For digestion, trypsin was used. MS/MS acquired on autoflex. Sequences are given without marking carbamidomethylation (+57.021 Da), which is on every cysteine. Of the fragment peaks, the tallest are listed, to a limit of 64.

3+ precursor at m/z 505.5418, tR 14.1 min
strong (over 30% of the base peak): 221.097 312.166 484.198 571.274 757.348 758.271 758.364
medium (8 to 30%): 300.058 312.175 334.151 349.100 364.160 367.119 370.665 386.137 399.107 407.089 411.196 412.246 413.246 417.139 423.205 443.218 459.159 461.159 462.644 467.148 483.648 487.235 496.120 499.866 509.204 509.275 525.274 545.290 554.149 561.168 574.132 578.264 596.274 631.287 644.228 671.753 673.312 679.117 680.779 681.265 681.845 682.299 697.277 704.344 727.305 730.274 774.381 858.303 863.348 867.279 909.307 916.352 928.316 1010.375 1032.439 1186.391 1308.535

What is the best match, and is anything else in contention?
HCSVCNWCVHR, 0.98

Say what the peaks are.
312.175: y2 +HR
571.274: y4 +CV
757.348: y5 +W
484.198: b4
644.228: b5 +C
758.271: b6 +N
370.665: y5-NH3++
680.779: y10-NH3++
367.119: b3-H2O
730.274: a6
499.866: p-NH3+++
461.159: internal CNW

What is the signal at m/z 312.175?
m/z: 312.175 | Ion: y2 | Description: the last 2 residues (HR), charge 1+

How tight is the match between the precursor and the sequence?
Expected m/z 505.5448; deviation -5.9 ppm.

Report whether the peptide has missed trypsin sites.
Zero missed sites.